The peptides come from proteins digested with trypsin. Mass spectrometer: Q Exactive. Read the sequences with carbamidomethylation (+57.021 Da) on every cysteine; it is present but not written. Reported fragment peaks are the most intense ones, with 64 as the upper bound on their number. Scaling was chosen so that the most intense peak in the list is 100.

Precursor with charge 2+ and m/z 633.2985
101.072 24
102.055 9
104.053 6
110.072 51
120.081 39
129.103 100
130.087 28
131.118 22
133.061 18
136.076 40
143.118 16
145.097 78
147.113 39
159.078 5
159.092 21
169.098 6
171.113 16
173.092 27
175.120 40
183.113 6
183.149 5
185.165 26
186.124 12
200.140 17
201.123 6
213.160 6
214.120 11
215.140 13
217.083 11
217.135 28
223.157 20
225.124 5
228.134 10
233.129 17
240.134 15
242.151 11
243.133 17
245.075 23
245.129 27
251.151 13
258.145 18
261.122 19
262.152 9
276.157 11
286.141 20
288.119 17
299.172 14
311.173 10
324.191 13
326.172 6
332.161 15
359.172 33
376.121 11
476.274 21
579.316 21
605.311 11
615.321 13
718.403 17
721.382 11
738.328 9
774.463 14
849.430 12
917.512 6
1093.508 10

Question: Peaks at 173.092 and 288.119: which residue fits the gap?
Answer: Gap: 115.027 | Match: aspartate (D) | Residue mass: 115.027

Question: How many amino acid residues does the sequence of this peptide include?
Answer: Residues: 11.

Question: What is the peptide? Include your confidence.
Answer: {"TADEMLETVEK": "confident, 99%"}

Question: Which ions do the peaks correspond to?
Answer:
129.103,y1-H2O
145.097,a2
147.113,y1
130.087,y1-NH3
173.092,b2
476.274,y4
258.145,y2-H2O
718.403,y6
288.119,b3
849.430,y7
605.311,y5
276.157,y2
1093.508,y9
102.055,immonium E
104.053,immonium M

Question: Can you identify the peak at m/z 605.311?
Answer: The ion y5 accounts for m/z 605.311: the last 5 residues (ETVEK), charge 1+.

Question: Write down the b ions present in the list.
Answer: b2 and b3.